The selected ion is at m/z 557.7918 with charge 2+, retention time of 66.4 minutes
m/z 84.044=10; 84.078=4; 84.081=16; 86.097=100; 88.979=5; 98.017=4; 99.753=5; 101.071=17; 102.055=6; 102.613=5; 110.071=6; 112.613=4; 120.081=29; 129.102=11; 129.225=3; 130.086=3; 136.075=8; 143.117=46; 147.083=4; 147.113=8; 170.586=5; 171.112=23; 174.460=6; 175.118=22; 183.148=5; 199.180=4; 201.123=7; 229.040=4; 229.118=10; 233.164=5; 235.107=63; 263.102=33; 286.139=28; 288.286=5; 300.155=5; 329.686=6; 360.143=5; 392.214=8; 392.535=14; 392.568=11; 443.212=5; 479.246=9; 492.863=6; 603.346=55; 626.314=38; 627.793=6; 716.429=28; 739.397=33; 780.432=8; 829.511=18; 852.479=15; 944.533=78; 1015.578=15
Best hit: DFLLFSGTSK
Reliability: firm
Calculated mass: 1113.5706 Da; Precursor mass error: -1.4 ppm; Bonds covered: 6 of 9; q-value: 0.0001; Protein match: Mitochondrial carrier protein-related (G4VEN7); Species: Schistosoma mansoni; Observed mass: 1113.569 Da; Residues the ladder does not order: D1-F2, G7-S9
Interpreted peaks: 147.11 (y1), 392.21 (y4), 479.25 (y5), 626.31 (y6), 739.40 (y7), 852.48 (y8), 263.10 (b2), 129.10 (y1-H2O), 130.09 (y1-NH3), 235.11 (a2), 84.08 (imm(K-NH3)), 86.10 (imm(L/I)), 120.08 (imm(F))
Another precursor seems to contribute: VADLISELVR, charge 2, m/z 557.83; its peaks: 171.11 (b2), 175.12 (y1), 286.14 (b3), 603.35 (y5), 716.43 (y6), 829.51 (y7), 944.53 (y8), 1015.58 (y9)

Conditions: This sample is of Schistosoma mansoni origin. Sample conditions: material: esophageal fragment of adult worm; time: adult, 45 days after mouse infection. Enzyme: trypsin. Source instrument: Q Exactive HF.